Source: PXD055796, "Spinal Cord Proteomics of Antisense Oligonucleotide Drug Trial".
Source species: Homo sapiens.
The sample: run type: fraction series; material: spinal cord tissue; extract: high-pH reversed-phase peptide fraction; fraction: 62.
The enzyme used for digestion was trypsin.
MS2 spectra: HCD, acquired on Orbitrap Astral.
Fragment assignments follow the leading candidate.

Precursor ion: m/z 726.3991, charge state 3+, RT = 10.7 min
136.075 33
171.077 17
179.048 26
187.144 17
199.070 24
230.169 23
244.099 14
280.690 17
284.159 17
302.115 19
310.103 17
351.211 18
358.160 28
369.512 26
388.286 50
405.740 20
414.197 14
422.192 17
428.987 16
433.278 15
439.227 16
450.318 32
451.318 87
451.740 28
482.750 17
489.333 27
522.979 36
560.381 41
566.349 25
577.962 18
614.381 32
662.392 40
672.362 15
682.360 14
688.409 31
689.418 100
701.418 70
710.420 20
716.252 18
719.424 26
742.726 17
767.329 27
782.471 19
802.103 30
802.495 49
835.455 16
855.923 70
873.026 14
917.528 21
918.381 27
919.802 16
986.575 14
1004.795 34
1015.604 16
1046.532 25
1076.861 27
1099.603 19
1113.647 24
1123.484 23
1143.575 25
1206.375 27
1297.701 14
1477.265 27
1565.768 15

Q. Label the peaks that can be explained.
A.
m/z 451.318: y1 +K(+304.21)
m/z 614.381: y2 +Y
m/z 701.418: y3 +S
m/z 351.211: y3 2+
m/z 1046.532: y6 +SEE
m/z 489.333: b2 +(+304.21)-AI
m/z 560.381: b3 +A
m/z 689.418: b4 +E
m/z 802.495: b5 +L
m/z 917.528: b6 +D
m/z 1113.647: b8-H2O
m/z 358.160: internal ELD
m/z 136.075: Imm-Y

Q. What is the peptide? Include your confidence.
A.
1. (+304.21)-AIAELDTLSEESYK(+304.21)	99%

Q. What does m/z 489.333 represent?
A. The annotation at m/z 489.333 is b2, which stands for the first 2 residues (AI), charge 1+.

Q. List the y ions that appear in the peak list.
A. y1, y2, y3 and y6.

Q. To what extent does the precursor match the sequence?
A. Computed m/z 726.3993, giving -0.3 ppm error.